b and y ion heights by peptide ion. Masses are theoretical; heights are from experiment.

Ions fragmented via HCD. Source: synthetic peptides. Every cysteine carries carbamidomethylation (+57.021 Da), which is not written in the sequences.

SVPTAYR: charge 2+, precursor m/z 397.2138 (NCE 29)
175.119 16% y1
187.108 11% b2
284.160 4% b3
304.164 61% y5++
338.182 5% y2
385.208 2% b4
409.219 32% y3
510.267 82% y4
607.320 100% y5
619.309 4% b6

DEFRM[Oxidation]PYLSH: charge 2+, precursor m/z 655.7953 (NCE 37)
156.077 100% y1
243.109 42% y2
245.077 8% b2
348.145 5% b5++
356.193 5% y3
392.145 1% b3
519.256 1% y4
548.246 16% b4
616.309 3% y5
695.282 9% b5
955.398 4% b7
1068.482 2% b8
1155.514 1% b9

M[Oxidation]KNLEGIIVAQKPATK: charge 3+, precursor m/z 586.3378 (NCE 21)
147.113 20% y1
248.160 7% y2
276.138 28% b2
372.224 33% y7++
390.181 7% b3
401.710 45% b7++
416.250 40% y4
421.758 57% y8++
458.252 84% b8++
478.300 51% y9++
503.265 9% b4
507.786 61% b9++
543.305 28% b10++
544.345 28% y5
563.353 20% y11++
607.334 13% b11++
627.874 16% y12++
632.307 11% b5
671.382 21% b12++
672.404 63% y6
684.417 20% y13++
689.329 20% b6
741.438 100% y14++
743.441 99% y7
802.413 84% b7
805.485 8% y15++
805.950 21% b15++
842.509 67% y8
915.497 51% b8
955.594 17% y9
1014.565 12% b9

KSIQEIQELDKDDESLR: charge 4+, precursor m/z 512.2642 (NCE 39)
175.119 50% y1
216.134 6% b2
229.142 2% b4++
288.203 13% y2
293.663 4% b5++
329.218 16% b3
375.235 43% y3
431.717 36% y7++
457.277 20% b4
489.230 28% y8++
504.278 54% y4
545.772 19% y9++
586.320 78% b5
610.294 18% y10++
619.305 57% y5
674.323 6% y11++
699.404 18% b6
734.332 100% y6
862.427 42% y7
977.453 35% y8
1090.537 16% y9

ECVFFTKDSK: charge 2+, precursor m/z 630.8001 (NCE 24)
147.113 9% y1
234.145 100% y2
290.081 47% b2
349.172 11% y3
389.149 26% b3
436.729 6% y7++
477.267 10% y4
486.263 7% y8++
536.217 7% b4
566.279 23% y9++
578.314 28% y5
683.286 4% b5
725.383 43% y6
784.333 2% b6
872.451 72% y7
912.428 2% b7
971.520 43% y8
1027.455 49% b8
1114.487 5% b9

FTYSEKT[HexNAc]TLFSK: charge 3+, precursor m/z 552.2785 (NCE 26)
147.113 47% y1
234.145 89% y2
249.123 100% b2
381.213 60% y3
494.297 7% y4
499.219 8% b4
703.856 82% y10++
754.380 9% y11++
899.472 9% y6

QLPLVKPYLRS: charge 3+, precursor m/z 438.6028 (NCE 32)
242.150 5% b2
318.179 18% y5++
339.203 2% b3
375.235 6% y3
382.227 11% y6++
431.761 3% y7++
488.303 13% y8++
536.829 42% y9++
538.298 13% y4
593.371 2% y10++
635.351 100% y5
763.446 24% y6
862.515 20% y7
975.599 5% y8